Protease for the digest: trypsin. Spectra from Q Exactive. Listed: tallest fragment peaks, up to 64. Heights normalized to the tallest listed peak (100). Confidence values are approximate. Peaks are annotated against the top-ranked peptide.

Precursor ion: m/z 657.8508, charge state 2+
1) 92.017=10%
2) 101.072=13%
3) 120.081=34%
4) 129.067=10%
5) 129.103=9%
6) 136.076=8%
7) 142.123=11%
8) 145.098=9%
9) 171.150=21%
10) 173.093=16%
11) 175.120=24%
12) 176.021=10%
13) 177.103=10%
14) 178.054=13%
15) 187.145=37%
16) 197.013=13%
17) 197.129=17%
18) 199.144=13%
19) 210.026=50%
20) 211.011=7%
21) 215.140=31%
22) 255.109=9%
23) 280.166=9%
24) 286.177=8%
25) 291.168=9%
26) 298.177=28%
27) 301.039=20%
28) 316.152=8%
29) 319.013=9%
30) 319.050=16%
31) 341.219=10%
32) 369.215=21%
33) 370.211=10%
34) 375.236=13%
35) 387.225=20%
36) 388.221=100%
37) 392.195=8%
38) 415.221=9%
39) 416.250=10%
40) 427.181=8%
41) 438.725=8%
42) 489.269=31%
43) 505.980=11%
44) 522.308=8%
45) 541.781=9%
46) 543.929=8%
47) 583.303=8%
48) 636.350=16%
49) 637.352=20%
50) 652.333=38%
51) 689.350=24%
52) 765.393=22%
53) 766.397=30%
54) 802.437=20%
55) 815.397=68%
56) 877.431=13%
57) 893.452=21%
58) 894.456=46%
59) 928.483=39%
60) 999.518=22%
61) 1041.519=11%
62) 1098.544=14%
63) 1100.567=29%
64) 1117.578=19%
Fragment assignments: y(1)-H2O 129.10, imm(Y) 136.08, internal-TA-CO 145.10, internal-TA 173.09, a(2) 187.15, b(2)-H2O 197.13, b(2) 215.14, internal-TAL 286.18, y(3) 291.17, b(3)-H2O 298.18, b(4)-H2O 369.22, y(4)-H2O 370.21, b(4) 387.23, y(4) 388.22, y(5) 489.27, y(10)-H2O^2 541.78, y(6) 652.33, y(7) 815.40, y(8) 928.48, y(9) 999.52, y(10) 1100.57
Suggested sequence: LTTALYYTPSGK
Conf.: firm, 99%
Modified residues: none | Formula: C61H95N13O19 | Theoretical neutral mass: 1313.6867 Da | Error: +0.3 ppm | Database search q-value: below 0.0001
Likely also present: AGSGFQENFTVR, 2+, precursor 656.82. Ions: b(2) 129.07, y(1) 175.12, y(3) 375.24, y(4) 522.31, y(5) 636.35, y(6) 765.39, y(7) 893.45